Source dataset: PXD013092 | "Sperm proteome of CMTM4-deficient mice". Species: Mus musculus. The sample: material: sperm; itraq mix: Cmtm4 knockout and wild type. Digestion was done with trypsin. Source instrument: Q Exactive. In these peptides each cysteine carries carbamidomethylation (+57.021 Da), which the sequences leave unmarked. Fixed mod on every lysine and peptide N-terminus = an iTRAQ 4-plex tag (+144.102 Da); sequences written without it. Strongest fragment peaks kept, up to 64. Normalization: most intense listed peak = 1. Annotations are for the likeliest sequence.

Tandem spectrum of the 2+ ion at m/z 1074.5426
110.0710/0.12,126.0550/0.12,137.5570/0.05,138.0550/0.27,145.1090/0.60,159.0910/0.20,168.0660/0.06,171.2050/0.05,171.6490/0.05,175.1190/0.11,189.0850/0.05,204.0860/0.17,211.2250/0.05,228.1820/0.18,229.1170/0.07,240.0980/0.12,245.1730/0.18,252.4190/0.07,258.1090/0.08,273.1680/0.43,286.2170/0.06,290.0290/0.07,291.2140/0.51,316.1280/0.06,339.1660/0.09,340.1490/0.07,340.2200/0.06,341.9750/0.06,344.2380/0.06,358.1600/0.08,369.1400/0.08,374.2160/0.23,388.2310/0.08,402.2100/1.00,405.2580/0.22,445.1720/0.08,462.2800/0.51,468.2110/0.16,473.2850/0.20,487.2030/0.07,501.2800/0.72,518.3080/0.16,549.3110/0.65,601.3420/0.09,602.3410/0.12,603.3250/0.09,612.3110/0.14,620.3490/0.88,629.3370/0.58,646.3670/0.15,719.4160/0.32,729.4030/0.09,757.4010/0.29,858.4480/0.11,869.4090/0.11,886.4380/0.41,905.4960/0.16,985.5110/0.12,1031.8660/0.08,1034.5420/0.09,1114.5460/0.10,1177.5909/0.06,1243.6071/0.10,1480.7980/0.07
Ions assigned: y1 at 291.2140, y2 at 405.2580, y3 at 462.2800, y4 at 549.3110, y5 at 620.3490, y6 at 719.4160, y7 at 905.4960, y8 at 1034.5420, b1 at 273.1680, b2 at 402.2100, b3 at 501.2800, b4 at 629.3370, b5 at 757.4010, b6 at 886.4380, b7 at 985.5110, b8 at 1114.5460, y2-NH3 at 388.2310, y5-H2O at 602.3410, y5-NH3 at 603.3250, b4-NH3 at 612.3110, b6-NH3 at 869.4090, a1 at 245.1730, a2 at 374.2160, a3 at 473.2850, a4 at 601.3420, a5 at 729.4030, a6 at 858.4480, int(EV) at 229.1170, int(QE-H2O) at 240.0980, int(QE) at 258.1090, int(EW) at 316.1280, int(EVE-H2O) at 340.1490, int(EVE) at 358.1600, int(EEW) at 445.1720, int(EVEE) at 487.2030, Imm-W at 159.0910, intact tag at 145.1090
Peptide matches: {"QEVQQEVEEWVASGNK": 0.99}
Modified residues: only the fixed ones | Calculated mass: 2147.0738 Da | Precursor error: -1.5 ppm | Backbone bonds with an ion: 15 of 15 | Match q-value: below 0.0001 | Protein: Bifunctional methylenetetrahydrofolate dehydrogenase/cyclohydrolase, mitochondrial (Mthfd2, P18155) | Protein positions: 51-66 | Protein's organism: Mus musculus | Precursor neutral mass: 2147.071 Da | Stretches of unproven order: none